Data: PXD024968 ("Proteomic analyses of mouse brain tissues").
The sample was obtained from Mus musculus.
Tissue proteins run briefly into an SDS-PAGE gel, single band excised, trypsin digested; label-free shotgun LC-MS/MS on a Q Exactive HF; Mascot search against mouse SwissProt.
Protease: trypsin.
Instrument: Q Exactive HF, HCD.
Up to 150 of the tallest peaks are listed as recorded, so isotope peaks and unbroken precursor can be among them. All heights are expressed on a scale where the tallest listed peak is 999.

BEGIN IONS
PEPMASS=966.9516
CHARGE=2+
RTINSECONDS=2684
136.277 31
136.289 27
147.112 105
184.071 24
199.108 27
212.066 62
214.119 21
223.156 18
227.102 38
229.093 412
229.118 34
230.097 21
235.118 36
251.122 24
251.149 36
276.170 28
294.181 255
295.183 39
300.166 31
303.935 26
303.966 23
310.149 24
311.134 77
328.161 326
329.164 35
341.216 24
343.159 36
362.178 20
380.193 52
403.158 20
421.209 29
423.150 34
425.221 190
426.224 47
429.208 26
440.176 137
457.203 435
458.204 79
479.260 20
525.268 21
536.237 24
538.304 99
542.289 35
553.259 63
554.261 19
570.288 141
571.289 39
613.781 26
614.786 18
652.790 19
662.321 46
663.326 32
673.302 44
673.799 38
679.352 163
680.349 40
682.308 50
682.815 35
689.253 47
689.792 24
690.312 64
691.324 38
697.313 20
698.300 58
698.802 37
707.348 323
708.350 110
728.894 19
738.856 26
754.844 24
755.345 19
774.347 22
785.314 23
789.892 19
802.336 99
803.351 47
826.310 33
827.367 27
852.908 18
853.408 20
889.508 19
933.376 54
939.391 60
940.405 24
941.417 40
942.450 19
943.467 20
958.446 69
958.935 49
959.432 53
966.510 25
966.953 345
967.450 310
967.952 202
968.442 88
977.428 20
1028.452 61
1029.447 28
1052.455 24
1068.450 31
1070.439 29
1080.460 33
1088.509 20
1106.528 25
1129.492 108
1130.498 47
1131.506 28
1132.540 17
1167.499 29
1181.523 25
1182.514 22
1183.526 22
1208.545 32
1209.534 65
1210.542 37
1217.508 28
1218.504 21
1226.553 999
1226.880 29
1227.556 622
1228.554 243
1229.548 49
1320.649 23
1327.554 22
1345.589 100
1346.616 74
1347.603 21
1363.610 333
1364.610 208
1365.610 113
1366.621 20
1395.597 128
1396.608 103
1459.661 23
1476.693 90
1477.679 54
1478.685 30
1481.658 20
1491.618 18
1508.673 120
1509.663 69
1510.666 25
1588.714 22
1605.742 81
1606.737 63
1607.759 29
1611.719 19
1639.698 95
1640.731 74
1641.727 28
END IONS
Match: NNVEIHPTSNC[Carbamidomethyl]EIMFK (secure)
Elemental formula: C82H129N23O27S2; Precursor mass error: +0.9 ppm; Matched intensity: 80%; Backbone bonds with an ion: 13 of 15; Source protein: Titin (Ttn, A2ASS6); Neutral mass: 1931.889 Da
Fragment matches: 147.11 [y1], 199.11 [internal PT], 212.07 [b2-NH3], 214.12 [internal NV], 223.16 [internal IH-CO], 229.09 [b2], 229.12 [internal VE], 230.10 [b2 13C], 235.12 [internal HP], 251.15 [internal IH], 276.17 [y2-H2O], 294.18 [y2], 295.18 [y2 13C], 300.17 [a3], 310.15 [b3-H2O], 311.13 [b3-NH3], 328.16 [b3], 329.16 [b3 13C], 343.16 [internal NVE], 380.19 [internal EIH], 425.22 [y3], 426.22 [y3 13C], 429.21 [a4], 440.18 [b4-NH3], 457.20 [b4], 458.20 [b4 13C], 479.26 [internal VEIH], 538.30 [y4], 542.29 [a5], 553.26 [b5-NH3], 554.26 [b5-NH3 13C], 570.29 [b5], 571.29 [b5 13C], 613.78 [y10²⁺], 673.30 [y11-H2O²⁺], 673.80 [y11-H2O²⁺ 13C], 679.35 [a6], 680.35 [a6 13C], 682.31 [y11²⁺], 682.82 [y11²⁺ 13C], 689.25 [internal PTSNC[Carbamidomethyl]E], 689.79 [b12-NH3²⁺], 690.31 [b6-NH3], 698.30 [b12²⁺], 698.80 [b12²⁺ 13C], 707.35 [b6], 708.35 [b6 13C], 738.86 [y12²⁺], 754.84 [b13²⁺], 755.35 [b13²⁺ 13C], 852.91 [y14²⁺], 853.41 [y14²⁺ 13C], 941.42 [y7], 958.45 [prec-NH3²⁺], 966.95 [prec²⁺], 967.45 [prec²⁺ 13C], 967.95 [prec²⁺ 13C2], 1028.45 [y8], 1029.45 [y8 13C], 1088.51 [b10-H2O], 1106.53 [b10], 1129.49 [y9], 1130.50 [y9 13C], 1131.51 [y9 13C2], 1208.55 [y10-H2O], 1209.53 [y10-NH3], 1210.54 [y10-NH3 13C], 1226.55 [y10], 1227.56 [y10 13C], 1228.55 [y10 13C2], 1229.55 [y10 13C3], 1345.59 [y11-H2O], 1363.61 [y11], 1364.61 [y11 13C], 1365.61 [y11 13C2], 1366.62 [y11 13C3], 1395.60 [b12], 1396.61 [b12 13C], 1459.66 [y12-NH3], 1476.69 [y12], 1508.67 [b13], 1588.71 [y13-NH3], 1605.74 [y13], 1606.74 [y13 13C]